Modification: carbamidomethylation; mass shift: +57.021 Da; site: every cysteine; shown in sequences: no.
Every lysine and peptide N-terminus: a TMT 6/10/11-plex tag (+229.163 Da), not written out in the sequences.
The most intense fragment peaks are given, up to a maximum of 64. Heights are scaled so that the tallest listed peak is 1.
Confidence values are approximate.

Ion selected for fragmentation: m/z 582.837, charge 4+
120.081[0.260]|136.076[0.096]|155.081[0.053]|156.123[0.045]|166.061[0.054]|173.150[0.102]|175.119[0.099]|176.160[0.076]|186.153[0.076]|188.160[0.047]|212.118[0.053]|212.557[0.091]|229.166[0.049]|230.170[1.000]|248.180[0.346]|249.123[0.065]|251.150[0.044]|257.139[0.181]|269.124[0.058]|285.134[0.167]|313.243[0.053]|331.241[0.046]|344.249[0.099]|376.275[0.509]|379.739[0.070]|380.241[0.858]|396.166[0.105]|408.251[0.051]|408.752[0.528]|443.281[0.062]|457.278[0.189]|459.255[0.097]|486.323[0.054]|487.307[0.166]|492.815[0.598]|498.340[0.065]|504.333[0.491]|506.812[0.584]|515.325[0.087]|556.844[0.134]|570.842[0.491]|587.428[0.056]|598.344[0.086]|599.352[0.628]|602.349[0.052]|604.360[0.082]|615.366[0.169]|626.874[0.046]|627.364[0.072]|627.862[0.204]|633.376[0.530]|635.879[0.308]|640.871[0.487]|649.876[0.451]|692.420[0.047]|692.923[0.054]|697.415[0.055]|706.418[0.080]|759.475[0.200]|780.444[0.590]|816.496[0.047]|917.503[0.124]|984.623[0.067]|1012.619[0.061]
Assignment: KGDGPVQGTIHFEQK 99%
PTMs: only the fixed ones
Theoretical neutral mass: 2327.3206 Da
Matched intensity: 72%
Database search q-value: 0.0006
Protein match: Superoxide dismutase [Cu-Zn] (Sod1, P08228)
Position in protein: 10-24
Species: Mus musculus
Neutral mass: 2327.319 Da
Order taken from the database: G2-D3
Annotated peaks:
230.170,whole tag
380.241,b3²⁺
599.352,b8²⁺
780.444,y4
506.812,b6²⁺
633.376,y3
408.752,b4²⁺
376.275,y1
504.333,y2
570.842,b7²⁺
640.871,b9-H2O²⁺
649.876,b9²⁺
120.081,imm(F)
759.475,b3
457.278,b5²⁺
257.139,int HF-CO
615.366,y3-H2O
285.134,int HF
487.307,y2-NH3
917.503,y5
459.255,y5²⁺
706.418,b10²⁺
984.623,a6
1012.619,b6
587.428,b1
697.415,b10-H2O²⁺
486.323,y2-H2O
155.081,int GP
816.496,b4
251.150,int IH

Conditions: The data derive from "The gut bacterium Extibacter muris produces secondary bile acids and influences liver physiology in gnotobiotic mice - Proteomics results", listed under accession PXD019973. This one is from Mus musculus. Protease for the digest: trypsin. Instrument for these spectra: Q Exactive HF.